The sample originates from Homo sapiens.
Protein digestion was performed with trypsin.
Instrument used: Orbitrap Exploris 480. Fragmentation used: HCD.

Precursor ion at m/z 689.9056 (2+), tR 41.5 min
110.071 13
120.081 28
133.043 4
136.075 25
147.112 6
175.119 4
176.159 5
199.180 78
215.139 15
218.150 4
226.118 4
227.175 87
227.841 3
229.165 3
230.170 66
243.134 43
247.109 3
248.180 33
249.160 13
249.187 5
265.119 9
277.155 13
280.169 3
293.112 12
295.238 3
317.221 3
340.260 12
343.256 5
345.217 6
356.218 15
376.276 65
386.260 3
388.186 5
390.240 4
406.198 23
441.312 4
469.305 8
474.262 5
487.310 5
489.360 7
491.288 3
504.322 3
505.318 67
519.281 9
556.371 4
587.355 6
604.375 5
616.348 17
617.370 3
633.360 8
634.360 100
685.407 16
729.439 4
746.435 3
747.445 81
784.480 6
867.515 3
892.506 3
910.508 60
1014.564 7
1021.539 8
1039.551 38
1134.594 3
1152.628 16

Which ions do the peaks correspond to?
| m/z | ion |
|---|---|
| 376.276 | y1 |
| 505.318 | y2 |
| 634.360 | y3 |
| 747.445 | y4 |
| 910.508 | y5 |
| 1039.551 | y6 |
| 1152.628 | y7 |
| 633.360 | y8++ |
| 227.175 | b2 |
| 340.260 | b3 |
| 469.305 | b4 |
| 487.310 | y2-H2O |
| 616.348 | y3-H2O |
| 729.439 | y4-H2O |
| 1021.539 | y6-H2O |
| 199.180 | a2 |
| 215.139 | int LE-CO |
| 243.134 | int LE |
| 249.160 | int YL-CO |
| 265.119 | int EY-CO |
| 277.155 | int YL |
| 293.112 | int EY |
| 356.218 | int LLE |
| 388.186 | int LEY-H2O |
| 406.198 | int LEY |
| 519.281 | int LLEY |
| 136.075 | imm(Y) |
| 230.170 | tag ion |

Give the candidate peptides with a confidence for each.
1) LLLEYLEEK[TMT6plex]	very strong

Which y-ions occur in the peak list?
y1, y2, y3, y4, y5, y6, y7 and y8.

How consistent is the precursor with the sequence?
Since the calculated m/z is 689.9052, the error works out to +0.6 ppm.

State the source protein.
Glutathione S-transferase class-mu 26 kDa isozyme (P08515, Schistosoma japonicum), residues 19 to 27.